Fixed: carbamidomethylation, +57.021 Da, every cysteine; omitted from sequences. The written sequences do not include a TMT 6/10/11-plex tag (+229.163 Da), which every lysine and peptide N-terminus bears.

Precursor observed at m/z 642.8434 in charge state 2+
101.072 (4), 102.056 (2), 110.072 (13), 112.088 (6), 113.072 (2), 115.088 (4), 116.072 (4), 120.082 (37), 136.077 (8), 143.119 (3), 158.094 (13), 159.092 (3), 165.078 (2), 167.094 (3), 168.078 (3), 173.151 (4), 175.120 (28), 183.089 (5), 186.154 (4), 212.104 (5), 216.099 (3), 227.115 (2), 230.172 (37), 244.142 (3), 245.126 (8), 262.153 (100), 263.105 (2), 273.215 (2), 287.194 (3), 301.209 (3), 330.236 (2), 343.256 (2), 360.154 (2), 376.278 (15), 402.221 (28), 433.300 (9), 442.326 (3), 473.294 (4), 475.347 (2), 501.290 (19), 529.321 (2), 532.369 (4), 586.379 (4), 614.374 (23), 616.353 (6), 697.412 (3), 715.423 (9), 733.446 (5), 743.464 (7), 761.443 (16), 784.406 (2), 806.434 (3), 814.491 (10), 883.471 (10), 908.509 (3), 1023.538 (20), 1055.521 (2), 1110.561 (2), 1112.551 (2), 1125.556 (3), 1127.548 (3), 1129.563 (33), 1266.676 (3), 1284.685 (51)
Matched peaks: {"y1": 175.120, "y2": 262.153, "y6": 784.406, "y7": 883.471, "b1": 287.194, "b2": 402.221, "b3": 501.290, "b4": 614.374, "b5": 761.443, "b6": 908.509, "b7": 1023.538, "b8": 1110.561, "y1-NH3": 158.094, "y2-H2O": 244.142, "y2-NH3": 245.126, "y3-NH3": 360.154, "a3": 473.294, "a4": 586.379, "a5": 733.446, "parent": 1284.685, "int(FD)": 263.105, "imm. R-NH3": 112.088, "imm. F": 120.082, "intact tag": 230.172}
Best match: GDVLFFDSR (prob. 99%)
Modified residues: only the fixed ones
Explained intensity: 68%
Protein match: Phytanoyl-CoA dioxygenase family protein (H16_B0166, Q0K4V7)
Order not shown by the fragments: none

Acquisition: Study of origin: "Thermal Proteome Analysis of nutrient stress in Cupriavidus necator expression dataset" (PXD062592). Organism(s): Cupriavidus necator H16. Experimental condition: strain: H16; material: cells. Digestion protease: trypsin. Acquired on Q Exactive. Multiply charged fragments may be listed at their singly charged m/z, since the data were charge-deconvoluted.